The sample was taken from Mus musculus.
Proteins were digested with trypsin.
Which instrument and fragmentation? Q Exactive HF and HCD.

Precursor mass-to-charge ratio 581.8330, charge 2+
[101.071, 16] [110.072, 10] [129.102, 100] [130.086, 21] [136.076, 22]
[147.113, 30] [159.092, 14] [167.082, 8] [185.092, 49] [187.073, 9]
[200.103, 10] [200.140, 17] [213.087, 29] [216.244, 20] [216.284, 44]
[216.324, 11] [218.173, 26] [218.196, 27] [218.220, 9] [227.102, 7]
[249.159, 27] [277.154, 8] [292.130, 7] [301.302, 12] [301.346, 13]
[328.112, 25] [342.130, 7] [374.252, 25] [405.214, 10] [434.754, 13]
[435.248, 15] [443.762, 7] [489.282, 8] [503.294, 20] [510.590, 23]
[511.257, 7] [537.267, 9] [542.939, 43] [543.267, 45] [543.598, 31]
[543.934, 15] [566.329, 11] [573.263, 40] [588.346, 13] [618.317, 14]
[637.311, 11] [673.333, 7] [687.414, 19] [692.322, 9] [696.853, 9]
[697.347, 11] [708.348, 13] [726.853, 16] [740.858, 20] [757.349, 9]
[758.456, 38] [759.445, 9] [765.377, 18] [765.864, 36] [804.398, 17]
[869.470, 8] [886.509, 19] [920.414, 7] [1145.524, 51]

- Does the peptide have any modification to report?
  None to report.

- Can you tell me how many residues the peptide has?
  10 residues long.

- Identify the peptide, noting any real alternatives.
  LYQAVVDARK, probability 0.99

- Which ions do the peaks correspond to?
  129.102 -> y1-H2O | 758.456 -> y7 | 147.113 -> y1 | 249.159 -> a2 | 374.252 -> y3 | 136.076 -> Y immonium | 130.086 -> y1-NH3 | 886.509 -> y8 | 687.414 -> y6 | 101.071 -> Q immonium | 435.248 -> y8-NH3 2+ | 588.346 -> y5 | 434.754 -> y8-H2O 2+ | 405.214 -> b3 | 489.282 -> y4 | 277.154 -> b2 | 443.762 -> y8 2+
Looks chimeric with: DPDAAKPEDWDERAK, charge 3, m/z 581.60; its peaks: 213.087 -> b2 | 328.112 -> b3 | 503.294 -> y4 | 618.317 -> y5 | 804.398 -> y6 | 1145.524 -> y9